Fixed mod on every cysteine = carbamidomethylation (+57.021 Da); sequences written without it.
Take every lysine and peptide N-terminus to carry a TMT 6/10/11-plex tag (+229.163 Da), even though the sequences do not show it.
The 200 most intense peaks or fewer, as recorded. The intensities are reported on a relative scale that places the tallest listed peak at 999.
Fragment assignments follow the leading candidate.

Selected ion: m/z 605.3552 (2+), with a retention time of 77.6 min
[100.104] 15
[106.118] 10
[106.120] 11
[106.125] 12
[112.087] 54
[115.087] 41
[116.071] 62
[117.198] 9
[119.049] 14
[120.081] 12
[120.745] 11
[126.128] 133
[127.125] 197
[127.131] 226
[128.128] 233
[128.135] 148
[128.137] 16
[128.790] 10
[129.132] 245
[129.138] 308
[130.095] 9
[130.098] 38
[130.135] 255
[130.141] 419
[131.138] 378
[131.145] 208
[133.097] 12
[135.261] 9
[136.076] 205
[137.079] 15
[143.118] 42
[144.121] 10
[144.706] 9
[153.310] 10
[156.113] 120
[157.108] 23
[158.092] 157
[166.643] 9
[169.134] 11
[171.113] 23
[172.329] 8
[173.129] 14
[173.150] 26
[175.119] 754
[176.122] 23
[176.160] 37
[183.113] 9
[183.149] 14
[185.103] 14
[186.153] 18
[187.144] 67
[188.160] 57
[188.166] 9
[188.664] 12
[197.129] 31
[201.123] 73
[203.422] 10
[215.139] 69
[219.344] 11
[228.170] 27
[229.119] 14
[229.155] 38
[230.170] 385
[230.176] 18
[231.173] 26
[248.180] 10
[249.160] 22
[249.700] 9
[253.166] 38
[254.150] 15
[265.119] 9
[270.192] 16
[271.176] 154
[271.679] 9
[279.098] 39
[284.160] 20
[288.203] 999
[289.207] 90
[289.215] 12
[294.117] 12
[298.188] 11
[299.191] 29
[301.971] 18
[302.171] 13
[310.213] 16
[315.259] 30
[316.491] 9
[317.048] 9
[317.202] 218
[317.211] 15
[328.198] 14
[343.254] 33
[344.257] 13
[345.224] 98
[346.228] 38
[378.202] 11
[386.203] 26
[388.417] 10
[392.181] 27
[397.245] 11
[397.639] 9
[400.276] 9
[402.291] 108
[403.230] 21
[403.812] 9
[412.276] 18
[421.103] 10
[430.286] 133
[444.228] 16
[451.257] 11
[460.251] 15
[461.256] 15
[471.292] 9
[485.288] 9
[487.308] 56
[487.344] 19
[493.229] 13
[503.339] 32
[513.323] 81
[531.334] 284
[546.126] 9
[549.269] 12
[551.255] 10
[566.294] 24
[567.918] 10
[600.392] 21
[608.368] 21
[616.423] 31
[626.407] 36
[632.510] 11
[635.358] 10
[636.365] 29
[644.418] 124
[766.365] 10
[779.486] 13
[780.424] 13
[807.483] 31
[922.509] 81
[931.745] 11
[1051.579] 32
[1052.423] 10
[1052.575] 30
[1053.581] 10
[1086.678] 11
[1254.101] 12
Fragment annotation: y1 (175.119); y2 (288.203); y3 (403.230); y4 (566.294); y6 (780.424); b1 (317.202); b2 (430.286); b3 (531.334); b4 (644.418); b5 (807.483); b6 (922.509); y1-18 (157.108); y1-17 (158.092); y2-18 (270.192); y2-17 (271.176); y3-17 (386.203); y4-17 (549.269); b2-18 (412.276); b3-18 (513.323); b4-18 (626.407); a2 (402.291); a3 (503.339); a4 (616.423); a5 (779.486); int IT-28 (187.144); int IT-18 (197.129); int DI-28 (201.123); int IT (215.139); int DI (229.119); int YD (279.098); int TLY (378.202); int LYD (392.181); int TLYD (493.229); immonium R-17 (112.087); immonium Y (136.076); whole tag (230.170); tag reporter (126.128); tag reporter (127.125); tag reporter (127.131); tag reporter (128.128); tag reporter (128.135); tag reporter (128.137); tag reporter (129.132); tag reporter (129.138); tag reporter (130.135); tag reporter (130.141); tag reporter (131.138); tag reporter (131.145); immonium Y isotope (137.079); y1 isotope (176.122); whole tag isotope (231.173); y2 isotope (289.207)
Candidate: SITLYDIR (99%)
Formula: C52[13C]4H93N12[15N]O16
Share of listed intensity explained: 80%
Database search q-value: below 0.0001
Order not shown by the fragments: none

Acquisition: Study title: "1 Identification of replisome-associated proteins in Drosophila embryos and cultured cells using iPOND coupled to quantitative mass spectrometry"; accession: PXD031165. The sample comes from Drosophila melanogaster. Conditions of this sample: material: whole embryos; time: 3-5 h after egg laying (post-MZT); extract: iPOND streptavidin pull-down of EdU-labelled nascent chromatin; multiplexed conditions: EdU pulse and thymidine chase replicates. Digestion protease: trypsin. Acquired with HCD fragmentation.